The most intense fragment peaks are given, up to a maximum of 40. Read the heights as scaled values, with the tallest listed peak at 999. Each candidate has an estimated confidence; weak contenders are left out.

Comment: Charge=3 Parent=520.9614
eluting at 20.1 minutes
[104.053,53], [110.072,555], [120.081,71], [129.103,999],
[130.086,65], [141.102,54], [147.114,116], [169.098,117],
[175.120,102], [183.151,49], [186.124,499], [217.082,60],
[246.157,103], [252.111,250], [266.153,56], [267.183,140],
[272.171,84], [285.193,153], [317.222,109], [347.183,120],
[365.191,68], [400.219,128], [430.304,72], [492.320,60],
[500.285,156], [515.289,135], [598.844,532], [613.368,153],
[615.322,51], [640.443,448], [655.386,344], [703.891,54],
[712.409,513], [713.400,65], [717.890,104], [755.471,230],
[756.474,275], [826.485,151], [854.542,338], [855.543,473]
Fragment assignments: 175.120 -> y1+, 246.157 -> y2+, 266.153 -> y4++, 598.844 -> y11++, 655.386 -> y12++, 712.409 -> y13++, 252.111 -> b2+, 365.191 -> b3+, 703.891 -> y13-NH3++, 347.183 -> b3-H2O+, 615.322 -> b6-NH3+, 515.289 -> parent-NH3+++, 110.072 -> imm(H)
ID: HNLPAVAVLDREAR (90%)
Mods: none | Formula: C67H113N23O20 | Theoretical neutral mass: 1559.8532 Da | Precursor mass error: +5.9 ppm | Backbone bonds with an ion: 6 of 13 | Protein: Valine--tRNA ligase (valS, A0A8S0XA20) | Location: 298-311 | Taxon: Acididesulfobacillus acetoxydans | Measured neutral mass: 1559.862 Da | Stretches of unproven order: P4-D10, R11-E12
Likely interfering peptide: GKVDPLLGLK, 2+, precursor 520.33. Ions: 147.114 -> y1+, 186.124 -> b2+, 285.193 -> b3+, 317.222 -> y3+, 400.219 -> b4+, 430.304 -> y4+, 640.443 -> y6+, 755.471 -> y7+, 854.542 -> y8+

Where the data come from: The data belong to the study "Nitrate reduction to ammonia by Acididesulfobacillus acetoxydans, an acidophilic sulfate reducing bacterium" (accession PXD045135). organism=Acididesulfobacillus acetoxydans. Sample conditions: strain: DSM 29876; material: cells; medium: anoxic basal medium with glycerol and yeast extract; time: mid-exponential phase; treatment: sulfate as electron acceptor (20 mM sulfate). Proteins were subjected to digestion with trypsin. Instrument: Orbitrap Exploris 480, HCD.